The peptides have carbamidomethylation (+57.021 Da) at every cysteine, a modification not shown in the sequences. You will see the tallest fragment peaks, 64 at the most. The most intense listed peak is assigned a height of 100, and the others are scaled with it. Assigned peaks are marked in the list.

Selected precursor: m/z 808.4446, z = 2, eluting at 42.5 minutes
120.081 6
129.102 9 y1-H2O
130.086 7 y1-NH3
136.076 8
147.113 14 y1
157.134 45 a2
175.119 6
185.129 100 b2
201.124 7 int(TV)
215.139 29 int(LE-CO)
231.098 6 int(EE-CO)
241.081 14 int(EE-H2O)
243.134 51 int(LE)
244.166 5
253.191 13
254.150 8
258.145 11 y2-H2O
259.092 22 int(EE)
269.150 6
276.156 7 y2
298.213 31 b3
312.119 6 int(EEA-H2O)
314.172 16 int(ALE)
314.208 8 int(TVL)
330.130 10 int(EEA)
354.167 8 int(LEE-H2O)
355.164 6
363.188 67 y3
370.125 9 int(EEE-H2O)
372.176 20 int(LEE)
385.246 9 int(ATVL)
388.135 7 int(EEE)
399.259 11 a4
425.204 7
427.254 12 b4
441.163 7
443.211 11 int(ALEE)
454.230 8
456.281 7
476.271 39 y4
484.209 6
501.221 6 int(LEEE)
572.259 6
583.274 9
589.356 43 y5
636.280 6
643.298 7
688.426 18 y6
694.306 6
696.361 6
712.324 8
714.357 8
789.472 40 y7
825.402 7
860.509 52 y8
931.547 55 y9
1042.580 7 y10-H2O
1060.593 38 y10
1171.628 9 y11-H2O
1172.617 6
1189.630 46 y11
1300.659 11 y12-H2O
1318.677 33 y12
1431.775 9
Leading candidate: LALEEEAATVLISEK
Confidence: 99%
Other candidates: none in contention
Mass error: +1.9 ppm
Intensity explained: 85%
Bonds covered: 13 of 14
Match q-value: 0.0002
Precursor neutral mass: 1614.875 Da

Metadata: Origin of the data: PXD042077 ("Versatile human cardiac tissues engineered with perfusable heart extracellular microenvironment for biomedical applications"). Organism: Sus scrofa domesticus. Sample conditions: material: decellularized heart extracellular matrix hydrogel. Protein digestion was performed with trypsin. Instrument and fragmentation method: Q Exactive HF, HCD.